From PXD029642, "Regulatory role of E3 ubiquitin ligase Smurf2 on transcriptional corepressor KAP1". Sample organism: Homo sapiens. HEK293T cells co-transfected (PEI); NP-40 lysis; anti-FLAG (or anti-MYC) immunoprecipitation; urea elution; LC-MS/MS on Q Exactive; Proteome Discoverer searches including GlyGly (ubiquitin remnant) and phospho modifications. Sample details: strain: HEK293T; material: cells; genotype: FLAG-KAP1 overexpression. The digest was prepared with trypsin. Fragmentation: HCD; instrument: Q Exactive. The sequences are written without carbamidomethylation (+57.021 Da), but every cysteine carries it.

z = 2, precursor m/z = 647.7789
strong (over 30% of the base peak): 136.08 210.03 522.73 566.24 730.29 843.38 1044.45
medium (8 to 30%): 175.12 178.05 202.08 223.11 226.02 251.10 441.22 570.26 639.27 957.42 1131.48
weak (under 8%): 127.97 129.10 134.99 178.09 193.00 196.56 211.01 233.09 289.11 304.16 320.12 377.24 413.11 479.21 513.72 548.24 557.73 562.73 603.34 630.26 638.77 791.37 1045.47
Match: YSSNLCEHER (99%)
Formula: C52H79N17O20S | Mass error: +1.9 ppm | Intensity explained: 73% | Bond coverage: 9 of 9 | From protein: Zinc finger protein 670 (ZNF670, Q9BS34) | Observed mass: 1293.543 Da | Residues the ladder does not order: none
Fragment assignments: {"y1": 175.12, "y2": 304.16, "y3": 441.22, "y4": 570.26, "y5": 730.29, "y6": 843.38, "y7": 957.42, "y7++": 479.21, "y8": 1044.45, "y8++": 522.73, "y9": 1131.48, "y9++": 566.24, "b2": 251.10, "y8-H2O++": 513.72, "y9-NH3++": 557.73, "b2-H2O": 233.09, "b3-H2O": 320.12, "a2": 223.11, "parent-H2O++": 638.77, "parent-NH3++": 639.27, "int. SN": 202.08, "int. SSN": 289.11, "imm(Y)": 136.08}